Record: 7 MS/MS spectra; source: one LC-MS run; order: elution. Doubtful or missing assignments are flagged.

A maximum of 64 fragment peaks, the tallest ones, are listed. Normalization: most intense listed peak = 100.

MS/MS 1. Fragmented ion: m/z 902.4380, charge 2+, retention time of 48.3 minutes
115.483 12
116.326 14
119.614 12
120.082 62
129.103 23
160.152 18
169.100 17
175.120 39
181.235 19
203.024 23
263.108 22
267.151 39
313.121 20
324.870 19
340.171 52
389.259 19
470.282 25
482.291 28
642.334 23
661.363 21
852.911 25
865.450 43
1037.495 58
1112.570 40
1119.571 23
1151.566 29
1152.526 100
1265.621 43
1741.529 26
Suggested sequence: SQM(ox)KGAFDRDAEYIR with an M+1 precursor
Estimated probability: 0.40
Close rivals: none in contention
Observed mass: 1802.861 Da (M+1 peak)
Matched peaks:
115.483 12 unknown
116.326 14 unknown
119.614 12 unknown
120.082 62 immonium F
129.103 23 unknown
160.152 18 unknown
169.100 17 unknown
175.120 39 y1
181.235 19 unknown
203.024 23 unknown
263.108 22 unknown
267.151 39 unknown
313.121 20 unknown
324.870 19 unknown
340.171 52 unknown
389.259 19 unknown
470.282 25 unknown
482.291 28 unknown
642.334 23 unknown
661.363 21 unknown
852.911 25 unknown
865.450 43 unknown
1037.495 58 b9
1112.570 40 unknown
1119.571 23 unknown
1151.566 29 unknown
1152.526 100 b10
1265.621 43 unknown
1741.529 26 unknown

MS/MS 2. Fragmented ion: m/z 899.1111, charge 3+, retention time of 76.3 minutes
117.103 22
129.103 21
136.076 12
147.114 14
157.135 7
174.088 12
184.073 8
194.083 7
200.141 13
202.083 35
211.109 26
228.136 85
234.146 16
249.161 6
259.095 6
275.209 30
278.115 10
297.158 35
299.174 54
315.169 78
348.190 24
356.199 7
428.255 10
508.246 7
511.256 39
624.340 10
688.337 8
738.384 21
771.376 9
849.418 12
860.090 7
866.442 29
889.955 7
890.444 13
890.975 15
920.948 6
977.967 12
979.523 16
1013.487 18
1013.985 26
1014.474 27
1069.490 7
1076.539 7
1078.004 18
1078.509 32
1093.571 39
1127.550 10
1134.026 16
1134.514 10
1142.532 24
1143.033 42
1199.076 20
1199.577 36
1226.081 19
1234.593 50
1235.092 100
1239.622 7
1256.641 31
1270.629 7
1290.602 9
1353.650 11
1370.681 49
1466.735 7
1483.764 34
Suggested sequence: VQALEEANNDLENKIQDW(diox)YDKK
Estimated probability: 0.85
Close rivals: none in contention
Error: +12.7 ppm
Intensity explained: 50%
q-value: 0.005
Source protein: Keratin, type I cytoskeletal 9 (KRT9, P35527)
Location: 171-192
Observed mass: 2694.311 Da
Matched peaks:
117.103 22 unknown
129.103 21 y1-H2O
136.076 12 immonium Y
147.114 14 y1
157.135 7 unknown
174.088 12 unknown
184.073 8 unknown
194.083 7 unknown
200.141 13 a2
202.083 35 unknown
211.109 26 b2-NH3
228.136 85 b2
234.146 16 unknown
249.161 6 unknown
259.095 6 unknown
275.209 30 y2
278.115 10 unknown
297.158 35 unknown
299.174 54 b3
315.169 78 unknown
348.190 24 unknown
356.199 7 unknown
428.255 10 unknown
508.246 7 unknown
511.256 39 unknown
624.340 10 unknown
688.337 8 unknown
738.384 21 unknown
771.376 9 y5
849.418 12 unknown
860.090 7 unknown
866.442 29 unknown
889.955 7 unknown
890.444 13 unknown
890.975 15 unknown
920.948 6 y14(2+)
977.967 12 y15(2+)
979.523 16 unknown
1013.487 18 y16(2+)
1013.985 26 y16(2+)+i
1014.474 27 unknown
1069.490 7 y17-NH3(2+)
1076.539 7 unknown
1078.004 18 y17(2+)
1078.509 32 y17(2+)+i
1093.571 39 unknown
1127.550 10 y8
1134.026 16 y18-NH3(2+)
1134.514 10 unknown
1142.532 24 y18(2+)
1143.033 42 y18(2+)+i
1199.076 20 y19(2+)
1199.577 36 y19(2+)+i
1226.081 19 y20-NH3(2+)
1234.593 50 y20(2+)
1235.092 100 y20(2+)+i
1239.622 7 unknown
1256.641 31 unknown
1270.629 7 unknown
1290.602 9 unknown
1353.650 11 unknown
1370.681 49 unknown
1466.735 7 unknown
1483.764 34 unknown

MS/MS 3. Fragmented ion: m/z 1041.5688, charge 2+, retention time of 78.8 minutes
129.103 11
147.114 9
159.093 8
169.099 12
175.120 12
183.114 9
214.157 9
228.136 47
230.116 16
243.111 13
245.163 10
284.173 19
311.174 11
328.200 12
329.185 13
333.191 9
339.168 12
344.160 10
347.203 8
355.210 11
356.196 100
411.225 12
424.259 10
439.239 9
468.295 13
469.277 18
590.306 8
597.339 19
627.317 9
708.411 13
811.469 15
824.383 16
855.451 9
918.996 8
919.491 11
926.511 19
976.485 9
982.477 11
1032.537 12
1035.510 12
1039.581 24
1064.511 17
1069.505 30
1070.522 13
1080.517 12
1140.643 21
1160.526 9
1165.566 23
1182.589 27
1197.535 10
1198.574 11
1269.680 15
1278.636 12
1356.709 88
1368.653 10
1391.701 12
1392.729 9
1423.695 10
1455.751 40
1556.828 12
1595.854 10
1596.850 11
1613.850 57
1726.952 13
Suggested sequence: AGVAGLSAWTLQ(deam)PQWIQVR
Estimated probability: 0.55
Close rivals: none in contention
Observed mass: 2081.123 Da
Matched peaks:
129.103 11 unknown
147.114 9 unknown
159.093 8 immonium W
169.099 12 unknown
175.120 12 y1
183.114 9 unknown
214.157 9 unknown
228.136 47 b3
230.116 16 unknown
243.111 13 unknown
245.163 10 unknown
284.173 19 unknown
311.174 11 unknown
328.200 12 a5
329.185 13 internal AGLS
333.191 9 unknown
339.168 12 unknown
344.160 10 unknown
347.203 8 unknown
355.210 11 unknown
356.196 100 b5
411.225 12 unknown
424.259 10 unknown
439.239 9 unknown
468.295 13 unknown
469.277 18 b6
590.306 8 unknown
597.339 19 unknown
627.317 9 unknown
708.411 13 unknown
811.469 15 unknown
824.383 16 unknown
855.451 9 y14-NH3(2+)
918.996 8 y16-H2O(2+)
919.491 11 y16-NH3(2+)
926.511 19 y7
976.485 9 unknown
982.477 11 unknown
1032.537 12 precursor-H2O(2+)
1035.510 12 unknown
1039.581 24 unknown
1064.511 17 unknown
1069.505 30 unknown
1070.522 13 unknown
1080.517 12 unknown
1140.643 21 unknown
1160.526 9 unknown
1165.566 23 unknown
1182.589 27 unknown
1197.535 10 unknown
1198.574 11 unknown
1269.680 15 y10
1278.636 12 unknown
1356.709 88 unknown
1368.653 10 unknown
1391.701 12 unknown
1392.729 9 unknown
1423.695 10 unknown
1455.751 40 y11
1556.828 12 unknown
1595.854 10 y13-H2O
1596.850 11 y13-H2O+i
1613.850 57 y13
1726.952 13 y14

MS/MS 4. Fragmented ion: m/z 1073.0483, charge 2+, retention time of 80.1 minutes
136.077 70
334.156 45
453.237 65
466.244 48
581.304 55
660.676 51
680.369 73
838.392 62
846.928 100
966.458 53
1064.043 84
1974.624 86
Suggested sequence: FLTSEKLMDLQLSDSNFR with an M+1 precursor
Estimated probability: 0.50
Close rivals: none in contention
Observed mass: 2144.082 Da (M+1 peak)
Matched peaks:
136.077 70 unknown
334.156 45 unknown
453.237 65 unknown
466.244 48 unknown
581.304 55 b10-NH3(2+)
660.676 51 unknown
680.369 73 unknown
838.392 62 y7
846.928 100 unknown
966.458 53 y8
1064.043 84 precursor-NH3(2+)
1974.624 86 unknown

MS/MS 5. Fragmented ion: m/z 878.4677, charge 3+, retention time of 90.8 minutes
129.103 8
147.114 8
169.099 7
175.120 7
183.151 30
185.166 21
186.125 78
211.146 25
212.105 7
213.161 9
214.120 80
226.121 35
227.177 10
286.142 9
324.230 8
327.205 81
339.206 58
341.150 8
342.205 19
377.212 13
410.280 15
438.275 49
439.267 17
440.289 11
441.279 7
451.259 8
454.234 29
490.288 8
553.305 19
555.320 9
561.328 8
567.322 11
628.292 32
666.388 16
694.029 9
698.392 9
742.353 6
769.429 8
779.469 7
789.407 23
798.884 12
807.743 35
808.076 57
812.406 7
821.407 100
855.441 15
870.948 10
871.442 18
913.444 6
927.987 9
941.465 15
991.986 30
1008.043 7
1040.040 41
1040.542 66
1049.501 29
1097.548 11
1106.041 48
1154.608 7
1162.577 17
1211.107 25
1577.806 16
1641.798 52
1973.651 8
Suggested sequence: NVLLDPQLVPGGGASEM(ox)AVAHALTEK
Estimated probability: 0.40
Close rivals: none in contention
Observed mass: 2632.381 Da
Matched peaks:
129.103 8 y1-H2O
147.114 8 y1
169.099 7 unknown
175.120 7 unknown
183.151 30 unknown
185.166 21 unknown
186.125 78 a2
211.146 25 unknown
212.105 7 internal PGG
213.161 9 unknown
214.120 80 b2
226.121 35 unknown
227.177 10 unknown
286.142 9 unknown
324.230 8 unknown
327.205 81 b3
339.206 58 internal PQL
341.150 8 internal DPQ
342.205 19 internal LLD
377.212 13 y3
410.280 15 unknown
438.275 49 internal PQLV
439.267 17 unknown
440.289 11 b4
441.279 7 unknown
451.259 8 unknown
454.234 29 internal LDPQ
490.288 8 y4
553.305 19 unknown
555.320 9 b5
561.328 8 y5
567.322 11 unknown
628.292 32 unknown
666.388 16 unknown
694.029 9 unknown
698.392 9 y6
742.353 6 unknown
769.429 8 y7
779.469 7 unknown
789.407 23 y17-CH4SO(2+)
798.884 12 unknown
807.743 35 unknown
808.076 57 unknown
812.406 7 y17-H2O(2+)
821.407 100 y17(2+)
855.441 15 unknown
870.948 10 y18(2+)
871.442 18 unknown
913.444 6 unknown
927.987 9 unknown
941.465 15 unknown
991.986 30 unknown
1008.043 7 y21-CH4SO(2+)
1040.040 41 y21(2+)
1040.542 66 y21(2+)+i
1049.501 29 unknown
1097.548 11 y22(2+)
1106.041 48 unknown
1154.608 7 unknown
1162.577 17 unknown
1211.107 25 unknown
1577.806 16 y17-CH4SO
1641.798 52 y17
1973.651 8 unknown

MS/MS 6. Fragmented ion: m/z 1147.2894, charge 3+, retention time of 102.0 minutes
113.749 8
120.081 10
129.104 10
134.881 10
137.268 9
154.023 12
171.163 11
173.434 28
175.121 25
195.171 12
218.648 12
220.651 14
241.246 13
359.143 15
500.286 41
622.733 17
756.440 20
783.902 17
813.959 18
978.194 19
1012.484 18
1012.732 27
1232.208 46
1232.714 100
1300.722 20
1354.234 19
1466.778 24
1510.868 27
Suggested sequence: YSVTGPGADQPPTGIFIINPISGQLSVTKPLDR with an M+1 precursor
Estimated probability: 0.20
Close rivals: YSVTGPGADQ(deam)PPTGIFIINPISGQLSVTKPLDR [0.20]; YSVTGPGADQPPTGIFIIN(deam)PISGQLSVTKPLDR [0.10]
Observed mass: 3438.846 Da (M+1 peak)
Matched peaks, assuming the first:
113.749 8 unknown
120.081 10 immonium F
129.104 10 unknown
134.881 10 unknown
137.268 9 unknown
154.023 12 unknown
171.163 11 unknown
173.434 28 unknown
175.121 25 y1
195.171 12 unknown
218.648 12 unknown
220.651 14 unknown
241.246 13 unknown
359.143 15 unknown
500.286 41 y4
622.733 17 unknown
756.440 20 unknown
783.902 17 unknown
813.959 18 unknown
978.194 19 unknown
1012.484 18 unknown
1012.732 27 unknown
1232.208 46 y23(2+)
1232.714 100 y23(2+)+i
1300.722 20 y12
1354.234 19 unknown
1466.778 24 unknown
1510.868 27 y14

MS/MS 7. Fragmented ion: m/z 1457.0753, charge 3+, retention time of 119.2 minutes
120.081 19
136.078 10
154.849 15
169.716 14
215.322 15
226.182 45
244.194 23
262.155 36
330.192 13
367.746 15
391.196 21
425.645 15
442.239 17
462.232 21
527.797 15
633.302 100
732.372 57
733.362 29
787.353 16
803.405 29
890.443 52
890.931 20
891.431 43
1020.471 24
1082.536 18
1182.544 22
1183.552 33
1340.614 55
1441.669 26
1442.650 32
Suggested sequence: ENDAVWLATQNHSTLVTERSAVPFLPVNPEYSATRNQGR with an M+1 precursor
Estimated probability: 0.15
Close rivals: EIRIINTEQYMHSLTWQQALTGLLERM(ox)QTYQDAESR [0.10]; ENDAVWLATQN(deam)HSTLVTERSAVPFLPVNPEYSATRNQGR [0.10]; EN(deam)DAVWLATQNHSTLVTERSAVPFLPVNPEYSATRNQGR [0.10]
Observed mass: 4368.204 Da (M+1 peak)
Matched peaks, assuming the first:
120.081 19 immonium F
136.078 10 immonium Y
154.849 15 unknown
169.716 14 unknown
215.322 15 unknown
226.182 45 unknown
244.194 23 unknown
262.155 36 unknown
330.192 13 unknown
367.746 15 unknown
391.196 21 unknown
425.645 15 unknown
442.239 17 unknown
462.232 21 unknown
527.797 15 unknown
633.302 100 unknown
732.372 57 unknown
733.362 29 unknown
787.353 16 unknown
803.405 29 unknown
890.443 52 b16(2+)
890.931 20 unknown
891.431 43 unknown
1020.471 24 unknown
1082.536 18 unknown
1182.544 22 unknown
1183.552 33 unknown
1340.614 55 unknown
1441.669 26 unknown
1442.650 32 unknown

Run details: Origin (species): Homo sapiens. Experimental condition: strain: A375; material: cell lysate; treatment: RNA pulldown bait EGFP RNA (control); extract: RNA pulldown, in-gel trypsin digest. The peptides come from proteins digested with trypsin. Which instrument and fragmentation? Orbitrap Fusion and HCD.